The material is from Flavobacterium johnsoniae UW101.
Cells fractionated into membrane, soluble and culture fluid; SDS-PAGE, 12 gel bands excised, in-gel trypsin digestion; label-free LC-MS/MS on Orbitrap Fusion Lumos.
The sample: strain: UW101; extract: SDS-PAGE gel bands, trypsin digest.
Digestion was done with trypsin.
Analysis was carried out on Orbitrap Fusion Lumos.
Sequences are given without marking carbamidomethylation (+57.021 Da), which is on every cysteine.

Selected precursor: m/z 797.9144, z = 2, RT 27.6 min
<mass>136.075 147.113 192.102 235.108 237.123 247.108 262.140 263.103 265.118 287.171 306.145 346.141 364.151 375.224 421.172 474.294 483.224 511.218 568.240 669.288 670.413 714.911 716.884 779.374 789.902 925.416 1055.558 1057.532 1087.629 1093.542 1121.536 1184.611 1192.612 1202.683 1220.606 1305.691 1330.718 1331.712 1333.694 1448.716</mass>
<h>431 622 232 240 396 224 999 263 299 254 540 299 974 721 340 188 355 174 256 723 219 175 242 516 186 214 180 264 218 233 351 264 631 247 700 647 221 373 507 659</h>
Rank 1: YTENNFRPVVIDK (confidence 99%)
Explained intensity: 54%
Bond coverage: 7 of 12
From protein: YD repeat protein (Fjoh_0606, A5FMC0)
Taxon: Flavobacterium johnsoniae
Neutral mass: 1593.814 Da
Annotation: 262.140 -> y2 | 375.224 -> y3 | 1220.606 -> b10 | 1448.716 -> b12 | 1305.691 -> a11 | 1192.612 -> a10 | 147.113 -> y1 | 1333.694 -> b11 | 136.075 -> imm(Y) | 237.123 -> a2 | 1121.536 -> b9 | 265.118 -> b2 | 1093.542 -> a9 | 247.108 -> b2-H2O | 1330.718 -> y11 | 670.413 -> y6 | 1087.629 -> y9 | 925.416 -> b7 | 474.294 -> y4